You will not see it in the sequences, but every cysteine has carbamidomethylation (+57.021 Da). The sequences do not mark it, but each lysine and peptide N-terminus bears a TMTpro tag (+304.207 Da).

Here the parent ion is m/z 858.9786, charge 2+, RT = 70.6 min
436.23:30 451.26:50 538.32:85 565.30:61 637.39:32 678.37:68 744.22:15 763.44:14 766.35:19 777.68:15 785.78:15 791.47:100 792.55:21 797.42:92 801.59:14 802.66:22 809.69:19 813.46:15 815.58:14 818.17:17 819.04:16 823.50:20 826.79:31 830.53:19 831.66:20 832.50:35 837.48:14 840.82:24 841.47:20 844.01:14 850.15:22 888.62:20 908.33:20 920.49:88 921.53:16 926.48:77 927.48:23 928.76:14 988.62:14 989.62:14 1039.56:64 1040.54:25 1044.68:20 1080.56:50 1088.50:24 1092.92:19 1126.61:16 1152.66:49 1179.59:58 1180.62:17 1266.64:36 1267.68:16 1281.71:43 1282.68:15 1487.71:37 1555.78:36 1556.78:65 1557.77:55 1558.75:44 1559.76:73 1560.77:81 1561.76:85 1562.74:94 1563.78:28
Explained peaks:
y1	451.26
y2	538.32
y3	637.39
y4	797.42
y5	926.48
y6	1039.56
y7	1152.66
y8	1281.71
b1	436.23
b2	565.30
b3	678.37
b4	791.47
b5	920.49
b6	1080.56
b7	1179.59
b8	1266.64
a4	763.44
parent-H2O 2+	850.15
b4 isotope	792.55
b5 isotope	921.53
y5 isotope	927.48
y6 isotope	1040.54
b7 isotope	1180.62
b8 isotope	1267.68
y8 isotope	1282.68
Candidate: MELLECVSK (almost certain)
Bonds covered: 8 of 8 | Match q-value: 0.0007 | Order not shown by the fragments: none

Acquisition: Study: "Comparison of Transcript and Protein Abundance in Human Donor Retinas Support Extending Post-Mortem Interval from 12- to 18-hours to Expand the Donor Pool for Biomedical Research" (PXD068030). Species of origin: Homo sapiens. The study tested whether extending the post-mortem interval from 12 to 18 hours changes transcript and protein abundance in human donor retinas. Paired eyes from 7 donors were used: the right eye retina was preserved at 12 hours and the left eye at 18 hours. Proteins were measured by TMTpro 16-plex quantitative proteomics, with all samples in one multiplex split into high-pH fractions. Experimental condition: material: retina (macular punch inferior to fovea); mixed in multiplex: post-mortem interval 12 h and 18 h, 7 donors; fraction: high pH fraction 31% acetonitrile. Proteolytic enzyme: trypsin. MS instrument: Orbitrap Eclipse | fragmentation: CID. Fragment m/z values are accurate only to about 0.5.